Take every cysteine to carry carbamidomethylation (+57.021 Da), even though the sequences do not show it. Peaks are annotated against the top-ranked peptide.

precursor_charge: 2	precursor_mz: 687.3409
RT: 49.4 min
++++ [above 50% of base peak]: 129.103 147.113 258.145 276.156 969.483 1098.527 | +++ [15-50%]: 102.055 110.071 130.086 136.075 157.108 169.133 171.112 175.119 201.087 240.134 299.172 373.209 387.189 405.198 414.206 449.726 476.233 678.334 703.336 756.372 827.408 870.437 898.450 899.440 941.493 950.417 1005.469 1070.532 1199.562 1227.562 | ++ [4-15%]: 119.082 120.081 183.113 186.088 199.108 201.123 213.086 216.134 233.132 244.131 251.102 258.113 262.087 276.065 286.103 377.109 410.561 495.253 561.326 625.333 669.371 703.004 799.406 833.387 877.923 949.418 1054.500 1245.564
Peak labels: immonium E at 102.055, y1-H2O at 129.103, y1-NH3 at 130.086, y1 at 147.113, internal AE at 201.087, y2-H2O at 258.145, y2 at 276.156, y3-H2O at 387.189, y3 at 405.198, b7++ at 414.206, b8++ at 449.726, y4 at 476.233, b5 at 625.333, precursor-H2O++ at 678.334, b6 at 756.372, b7 at 827.408, b8 at 898.450, a9 at 941.493, b9 at 969.483, a10 at 1070.532, b10 at 1098.527, y11-H2O at 1199.562, b11 at 1227.562
First choice: RPLEEMAAAEEK
Estimated confidence: 99%
Modified residues: none | Calculated monoisotopic mass: 1372.6657 Da | Bonds covered: 7 of 11 | Protein match: COPA/B TPR domain-containing protein (DPMN_190699, A0A9D3Y0G6) | Protein positions: 254-265 | Neutral mass: 1372.667 Da

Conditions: The sample originates from Dreissena rostriformis bugensis. Enzyme used for proteolysis: trypsin. Measurements were performed with Q Exactive HF-X as the instrument.